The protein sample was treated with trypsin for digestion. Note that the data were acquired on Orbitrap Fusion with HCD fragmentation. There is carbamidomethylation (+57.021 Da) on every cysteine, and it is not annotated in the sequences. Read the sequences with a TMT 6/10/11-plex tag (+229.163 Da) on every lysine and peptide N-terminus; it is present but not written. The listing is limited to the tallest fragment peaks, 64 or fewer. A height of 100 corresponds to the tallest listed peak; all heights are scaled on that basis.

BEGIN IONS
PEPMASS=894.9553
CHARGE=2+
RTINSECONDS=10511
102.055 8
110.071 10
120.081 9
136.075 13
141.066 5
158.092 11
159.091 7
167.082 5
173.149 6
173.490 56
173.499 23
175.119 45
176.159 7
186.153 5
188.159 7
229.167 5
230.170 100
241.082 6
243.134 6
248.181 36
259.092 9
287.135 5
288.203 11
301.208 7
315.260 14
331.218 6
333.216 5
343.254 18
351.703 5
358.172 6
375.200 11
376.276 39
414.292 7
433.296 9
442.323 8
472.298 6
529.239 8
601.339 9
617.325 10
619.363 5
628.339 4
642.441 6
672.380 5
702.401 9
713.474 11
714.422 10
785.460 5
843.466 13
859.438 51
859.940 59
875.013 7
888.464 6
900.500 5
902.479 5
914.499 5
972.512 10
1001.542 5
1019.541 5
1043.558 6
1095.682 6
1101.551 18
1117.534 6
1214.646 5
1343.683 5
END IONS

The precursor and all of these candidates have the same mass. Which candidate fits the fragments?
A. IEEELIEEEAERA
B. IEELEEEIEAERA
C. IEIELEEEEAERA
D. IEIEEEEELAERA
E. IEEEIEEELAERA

Candidate B. b and y ions matched: 7 for A, 10 for B, 6 for C, 8 for D and 8 for E.

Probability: 99%
Peak labels:
* 375.200 = y3
* 343.254 = b1
* 472.298 = b2
* 601.339 = b3
* 714.422 = b4
* 843.466 = b5
* 972.512 = b6
* 1101.551 = b7
* 1214.646 = b8
* 1343.683 = b9
* 358.172 = y3-NH3
* 529.239 = y9-H2O^2
* 315.260 = a1
* 102.055 = E immonium
* 230.170 = whole tag